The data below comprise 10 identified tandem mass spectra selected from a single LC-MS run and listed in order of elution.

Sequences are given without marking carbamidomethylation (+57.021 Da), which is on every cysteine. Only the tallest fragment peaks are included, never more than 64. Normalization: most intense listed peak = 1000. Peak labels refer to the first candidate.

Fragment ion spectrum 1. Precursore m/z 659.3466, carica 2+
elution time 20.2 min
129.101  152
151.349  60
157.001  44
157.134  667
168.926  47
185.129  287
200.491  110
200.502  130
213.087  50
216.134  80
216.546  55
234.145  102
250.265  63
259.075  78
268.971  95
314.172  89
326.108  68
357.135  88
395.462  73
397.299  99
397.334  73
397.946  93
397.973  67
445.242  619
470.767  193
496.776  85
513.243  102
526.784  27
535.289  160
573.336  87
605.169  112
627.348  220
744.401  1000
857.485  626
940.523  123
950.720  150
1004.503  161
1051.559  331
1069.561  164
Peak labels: y7 744.401, a2 157.134, y8 857.485, y4 445.242, b2 185.129, parent-CH4SO++ 627.348, y10-CH4SO 1069.561, y1-H2O 129.101, y9-CH4SO 940.523, y2 234.145, b3 314.172, y5 573.336, y2-H2O 216.134
Interpretation: AIEM[Oxidation]LGNKPNSK
Confidence: almost certain, 99%
Molecular formula: C55H96N16O19S | Precursor mass error: +2.1 ppm | Intensity explained: 62% | Cleavages seen: 7 of 11 | Protein: Acetate kinase (ackA, A0A0B7H073) | Location: 191-202

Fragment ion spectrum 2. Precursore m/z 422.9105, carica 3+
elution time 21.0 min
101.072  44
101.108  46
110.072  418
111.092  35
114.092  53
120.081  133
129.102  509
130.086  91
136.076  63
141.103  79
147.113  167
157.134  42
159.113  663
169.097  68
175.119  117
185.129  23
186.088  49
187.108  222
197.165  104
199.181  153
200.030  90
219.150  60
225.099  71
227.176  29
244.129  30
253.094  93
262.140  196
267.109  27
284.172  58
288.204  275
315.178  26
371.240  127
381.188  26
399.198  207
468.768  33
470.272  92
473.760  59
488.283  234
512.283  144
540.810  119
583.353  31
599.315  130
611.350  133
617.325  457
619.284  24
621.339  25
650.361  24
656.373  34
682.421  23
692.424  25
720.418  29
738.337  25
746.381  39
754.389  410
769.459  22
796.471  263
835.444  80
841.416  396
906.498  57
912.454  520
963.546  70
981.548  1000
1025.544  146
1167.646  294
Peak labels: y8 912.454, y5 617.325, imm. H 110.072, y6 754.389, y7 841.416, y2 288.204, y4 488.283, y9 1025.544, y5-H2O 599.315, y1 175.119, y4-H2O 470.272, a1 101.108
Interpretation: KIIASHEAEIR
Confidence: almost certain, 99%
Molecular formula: C55H95N17O17 | Precursor mass error: +0.4 ppm | Intensity explained: 35% | Cleavages seen: 8 of 10

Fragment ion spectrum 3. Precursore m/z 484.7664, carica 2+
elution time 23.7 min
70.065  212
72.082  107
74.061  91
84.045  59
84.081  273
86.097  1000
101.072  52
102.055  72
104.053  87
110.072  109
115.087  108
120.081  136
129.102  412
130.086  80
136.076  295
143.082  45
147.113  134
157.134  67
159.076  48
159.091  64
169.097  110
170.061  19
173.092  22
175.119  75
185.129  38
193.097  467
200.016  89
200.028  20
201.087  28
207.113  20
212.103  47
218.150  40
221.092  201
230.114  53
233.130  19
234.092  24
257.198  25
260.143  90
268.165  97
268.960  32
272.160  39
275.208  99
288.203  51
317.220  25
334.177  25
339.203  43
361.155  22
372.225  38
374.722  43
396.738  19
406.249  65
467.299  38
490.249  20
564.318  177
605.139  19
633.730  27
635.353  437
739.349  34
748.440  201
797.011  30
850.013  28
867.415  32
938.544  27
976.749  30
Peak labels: imm. L/I 86.097, a2 193.097, y6 635.353, y1-H2O 129.102, imm. Y 136.076, imm. K-NH3 84.081, b2 221.092, y7 748.440, y5 564.318, y1 147.113, y2 275.208, internal-MK 260.143, imm. M 104.053, y1-NH3 130.086, internal-IA-CO 157.134, y3 406.249, internal-ASA 230.114, internal-AS 159.076, internal-ASA-H2O 212.103, y7++ 374.722, internal-IAS 272.160, internal-IA 185.129, b3 334.177, y2-H2O 257.198, internal-ASAM 361.155
Interpretation: GYIASAMKK
Confidence: almost certain, 99%
Molecular formula: C43H73N11O12S | Precursor mass error: +2.2 ppm | Intensity explained: 68% | Cleavages seen: 6 of 8

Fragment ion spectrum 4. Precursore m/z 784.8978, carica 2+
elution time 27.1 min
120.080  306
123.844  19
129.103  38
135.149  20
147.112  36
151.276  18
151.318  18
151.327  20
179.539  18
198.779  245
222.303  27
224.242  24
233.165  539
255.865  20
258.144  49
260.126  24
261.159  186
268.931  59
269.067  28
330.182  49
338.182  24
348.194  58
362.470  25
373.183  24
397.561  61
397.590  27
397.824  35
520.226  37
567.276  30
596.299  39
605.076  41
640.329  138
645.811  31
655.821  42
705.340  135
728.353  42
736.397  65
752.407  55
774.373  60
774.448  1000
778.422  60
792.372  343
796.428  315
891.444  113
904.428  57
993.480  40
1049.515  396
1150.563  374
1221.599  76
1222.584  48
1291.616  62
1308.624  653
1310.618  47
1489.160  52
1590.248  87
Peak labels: y13 1308.624, a2 233.165, y10 1049.515, y11 1150.563, y7 792.372, imm. F 120.080, b2 261.159, y6 705.340, y8 891.444, y12 1221.599, y13-NH3 1291.616, y7-H2O 774.373, b3 348.194, b3-H2O 330.182, y2-H2O 258.144, y1-H2O 129.103, y4 520.226, y1 147.112, y13-H2O++ 645.811, y11-NH3++ 567.276, internal-SAT 260.126
Interpretation: FISATGTVSGKDEEK
Confidence: almost certain, 99%
Molecular formula: C67H109N17O26 | Precursor mass error: +5.1 ppm | Intensity explained: 56% | Cleavages seen: 9 of 14 | Protein: Lipopolysaccharide transporter LptA (FUT82_04310, A0A0B7GYH7) | Location: 70-84

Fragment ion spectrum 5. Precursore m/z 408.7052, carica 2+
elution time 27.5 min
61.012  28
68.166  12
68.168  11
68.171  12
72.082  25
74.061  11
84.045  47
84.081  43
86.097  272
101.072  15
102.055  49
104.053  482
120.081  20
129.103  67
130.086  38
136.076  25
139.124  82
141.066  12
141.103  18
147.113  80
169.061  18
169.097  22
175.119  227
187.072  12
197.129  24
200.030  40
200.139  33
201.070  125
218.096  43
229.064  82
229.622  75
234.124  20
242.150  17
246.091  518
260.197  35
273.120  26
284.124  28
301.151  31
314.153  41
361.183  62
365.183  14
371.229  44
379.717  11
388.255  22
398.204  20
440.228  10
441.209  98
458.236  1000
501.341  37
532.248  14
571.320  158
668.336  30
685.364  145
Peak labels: y4 458.236, b2 246.091, imm. M 104.053, imm. L/I 86.097, y1 175.119, y5 571.320, y6 685.364, y4-NH3 441.209, b2-NH3 229.064, y4++ 229.622, y3 361.183, a2 218.096, y6-NH3 668.336, internal-PAD 284.124, y2-NH3 273.120, internal-PA 169.097, internal-PA-CO 141.103, internal-AD 187.072, y4-H2O 440.228
Interpretation: MNIPADR
Confidence: almost certain, 99%
Molecular formula: C33H57N11O11S | Precursor mass error: -0.2 ppm | Intensity explained: 75% | Cleavages seen: 5 of 6 | Protein: Phenylalanine--tRNA ligase beta subunit (pheT, A0A0B7GSH2) | Location: 440-446

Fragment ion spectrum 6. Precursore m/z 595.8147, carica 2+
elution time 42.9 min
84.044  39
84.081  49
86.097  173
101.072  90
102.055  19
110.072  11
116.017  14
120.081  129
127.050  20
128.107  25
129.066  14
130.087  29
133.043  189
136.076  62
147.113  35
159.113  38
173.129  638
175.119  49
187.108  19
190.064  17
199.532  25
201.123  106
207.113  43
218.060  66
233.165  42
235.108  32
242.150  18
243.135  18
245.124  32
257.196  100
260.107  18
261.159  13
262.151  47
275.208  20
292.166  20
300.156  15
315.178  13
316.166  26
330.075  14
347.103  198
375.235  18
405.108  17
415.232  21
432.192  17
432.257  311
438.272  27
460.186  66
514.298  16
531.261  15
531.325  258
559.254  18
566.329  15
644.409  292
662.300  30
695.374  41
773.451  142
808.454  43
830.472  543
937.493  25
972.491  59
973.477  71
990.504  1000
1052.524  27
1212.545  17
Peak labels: y9 990.504, a2 173.129, y8 830.472, y4 432.257, y6 644.409, y5 531.325, internal-CGE 347.103, imm. C(cam) 133.043, imm. L/I 86.097, y7 773.451, b2 201.123, y9-NH3 973.477, internal-CG 218.060, internal-CGEL 460.186, y9-H2O 972.491, y1 175.119, y2 262.151, imm. E-H2O 84.044, y2-NH3 245.124, y4-NH3 415.232, imm. E 102.055, y3 375.235, internal-EL 243.135, internal-VC 260.107, internal-CG-CO 190.064, y5-NH3 514.298, internal-GEL 300.156
Interpretation: TVCGELVGISR
Confidence: almost certain, 99%
Molecular formula: C49H87N15O17S | Precursor mass error: +2.0 ppm | Intensity explained: 79% | Cleavages seen: 9 of 10 | Protein: 2-aminoethylphosphonate--pyruvate transaminase (FUT82_08635, A0A0B7GPP9) | Location: 160-170
Likely interfering peptide: VSFIQCNEIEQYKK/3 at m/z 595.97, with y1 147.113, b2 187.108, y2 275.208, y3 438.272, y4 566.329, y5 695.374, y6 808.454, y7 937.493

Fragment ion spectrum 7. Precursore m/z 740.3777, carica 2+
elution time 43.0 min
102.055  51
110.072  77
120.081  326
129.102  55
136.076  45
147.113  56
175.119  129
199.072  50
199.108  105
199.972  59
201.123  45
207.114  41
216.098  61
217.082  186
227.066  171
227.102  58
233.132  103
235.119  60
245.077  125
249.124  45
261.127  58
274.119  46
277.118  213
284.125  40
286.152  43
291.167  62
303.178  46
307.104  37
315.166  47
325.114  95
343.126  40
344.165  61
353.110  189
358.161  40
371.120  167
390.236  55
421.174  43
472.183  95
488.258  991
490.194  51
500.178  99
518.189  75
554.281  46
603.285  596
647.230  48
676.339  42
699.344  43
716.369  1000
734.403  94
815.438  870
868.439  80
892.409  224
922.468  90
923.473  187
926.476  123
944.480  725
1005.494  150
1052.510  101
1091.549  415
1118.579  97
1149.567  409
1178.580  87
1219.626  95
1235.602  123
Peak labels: y9 892.409, b10 1005.494, y1 175.119, a2 233.132, y11 1118.579, y12 1219.626, b3-H2O 344.165, b2 261.127, imm. E 102.055, y2 303.178, y2-NH3 286.152, y7 676.339
Interpretation: M[Oxidation]LTLLSESGGTAQR
Confidence: highly likely, 90%
Molecular formula: C60H106N18O23S | Precursor mass error: +0.6 ppm | Intensity explained: 11% | Cleavages seen: 7 of 13 | Protein: Oligopeptidase F (pepF, A0A0B7GXV6) | Location: 167-180
Likely interfering peptide: EDGSFEVIDGQQR/2 at m/z 740.34, with b2 245.077, y4 488.258, y5 603.285, y6 716.369, y7 815.438, y8 944.480, y9 1091.549, y10 1178.580, y11 1235.602

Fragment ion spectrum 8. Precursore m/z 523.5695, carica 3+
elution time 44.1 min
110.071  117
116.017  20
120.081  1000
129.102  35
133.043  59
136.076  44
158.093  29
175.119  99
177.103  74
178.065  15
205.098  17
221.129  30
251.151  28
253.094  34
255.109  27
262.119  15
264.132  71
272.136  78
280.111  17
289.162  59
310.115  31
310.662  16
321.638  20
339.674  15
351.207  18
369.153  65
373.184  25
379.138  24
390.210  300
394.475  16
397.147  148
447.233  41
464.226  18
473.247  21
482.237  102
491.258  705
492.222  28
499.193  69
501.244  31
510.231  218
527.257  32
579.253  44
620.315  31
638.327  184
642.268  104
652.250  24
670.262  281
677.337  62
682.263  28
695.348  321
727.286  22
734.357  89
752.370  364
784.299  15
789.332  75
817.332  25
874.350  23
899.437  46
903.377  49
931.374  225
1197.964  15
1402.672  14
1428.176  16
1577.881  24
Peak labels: imm. F 120.081, y4 491.258, y7 752.370, y6 695.348, y3 390.210, b6 670.262, b9 931.374, b5 510.231, y5 638.327, b4 397.147, imm. H 110.071, a6 642.268, a5 482.237, y1 175.119, y7-H2O 734.357, y2-NH3 272.136, a7 789.332, internal-FG-CO 177.103, a4 369.153, y6-H2O 677.337, y2 289.162, imm. C(cam) 133.043, a9 903.377, y8 899.437, internal-DH 253.094, y5-H2O 620.315, internal-GDH 310.115, y1-NH3 158.093, b5-H2O 492.222, internal-HL 251.151, y3-NH3 373.184, b7 817.332, b6-H2O 652.250, b4-H2O 379.138, b8 874.350, y4-H2O 473.247, internal-FG 205.098, y5-H2O++ 310.662, internal-FGG 262.119
Interpretation: SGDHLCFGGFTTNR
Confidence: almost certain, 99%
Molecular formula: C66H97N21O22S | Precursor mass error: +1.8 ppm | Intensity explained: 88% | Cleavages seen: 10 of 13

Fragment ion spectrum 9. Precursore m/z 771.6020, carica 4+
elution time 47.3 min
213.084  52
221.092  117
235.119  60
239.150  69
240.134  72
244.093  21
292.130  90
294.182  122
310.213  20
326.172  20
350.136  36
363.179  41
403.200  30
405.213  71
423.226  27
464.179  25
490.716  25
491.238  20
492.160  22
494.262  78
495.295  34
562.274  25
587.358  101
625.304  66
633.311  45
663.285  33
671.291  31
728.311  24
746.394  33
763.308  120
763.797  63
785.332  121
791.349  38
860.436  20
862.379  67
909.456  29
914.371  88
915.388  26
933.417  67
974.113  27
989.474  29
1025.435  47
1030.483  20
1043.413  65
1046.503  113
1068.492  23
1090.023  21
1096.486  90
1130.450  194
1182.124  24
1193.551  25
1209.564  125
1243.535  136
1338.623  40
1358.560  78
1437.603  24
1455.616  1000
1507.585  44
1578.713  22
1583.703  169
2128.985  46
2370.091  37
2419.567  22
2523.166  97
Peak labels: y12 1455.616, y9 1130.450, y13 1583.703, y10 1243.535, b11 1209.564, y2 294.182, y6 785.332, b2 221.092, y21 2523.166, internal-YQ 292.130, b10 1096.486, y7 914.371, y4 494.262, y11 1358.560, y3-H2O 405.213, y5 625.304, y8 1043.413, internal-PH 235.119, b9 1025.435, internal-PHQQAA 633.311, internal-PHQ 363.179, b3 350.136, internal-PDLSEE 671.291, y25+++ 974.113, y3 423.226, y20++ 1193.551, b4 464.179, internal-PHQQA 562.274, y12-H2O 1437.603, y12++ 728.311, a10 1068.492, internal-ECMA 492.160, internal-EN 244.093, internal-PHQQ 491.238, internal-PDL 326.172
Interpretation: YGENPHQQAALYQKPDLSEECMAEFK
Confidence: almost certain, 99%
Molecular formula: C134H199N35O45S2 | Precursor mass error: -0.4 ppm | Intensity explained: 71% | Cleavages seen: 21 of 25 | Protein: Bifunctional purine biosynthesis protein PurH (purH, A0A0B7GX43) | Location: 213-238

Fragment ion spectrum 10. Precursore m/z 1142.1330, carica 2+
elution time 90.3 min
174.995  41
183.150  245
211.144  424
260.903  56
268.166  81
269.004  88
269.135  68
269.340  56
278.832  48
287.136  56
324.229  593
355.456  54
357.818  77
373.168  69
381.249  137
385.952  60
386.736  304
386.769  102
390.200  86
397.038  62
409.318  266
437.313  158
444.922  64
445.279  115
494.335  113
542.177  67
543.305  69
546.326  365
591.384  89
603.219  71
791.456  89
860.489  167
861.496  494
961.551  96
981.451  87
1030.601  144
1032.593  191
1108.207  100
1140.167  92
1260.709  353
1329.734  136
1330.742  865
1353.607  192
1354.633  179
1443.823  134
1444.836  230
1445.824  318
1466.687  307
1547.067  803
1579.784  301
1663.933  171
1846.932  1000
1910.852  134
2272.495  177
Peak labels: y17 1846.932, b3 324.229, b2 211.144, y13 1466.687, y14 1579.784, a4 409.318, a2 183.150, y12 1353.607, b4 437.313, internal-ILPG 381.249, internal-PGIII 494.335, b6 591.384, y8 981.451, y3 390.200, internal-LPG 268.166, y3-NH3 373.168
Interpretation: LPILPGIIIDASVAYDLENEK
Confidence: highly likely, 90%
Molecular formula: C105H171N23O33 | Precursor mass error: +4.6 ppm | Intensity explained: 38% | Cleavages seen: 9 of 20

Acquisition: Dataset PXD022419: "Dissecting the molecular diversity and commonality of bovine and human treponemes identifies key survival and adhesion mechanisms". Experimental condition: organism: Treponema phagedenis; material: cell pellet. Protease: trypsin. The instrument was Q Exactive.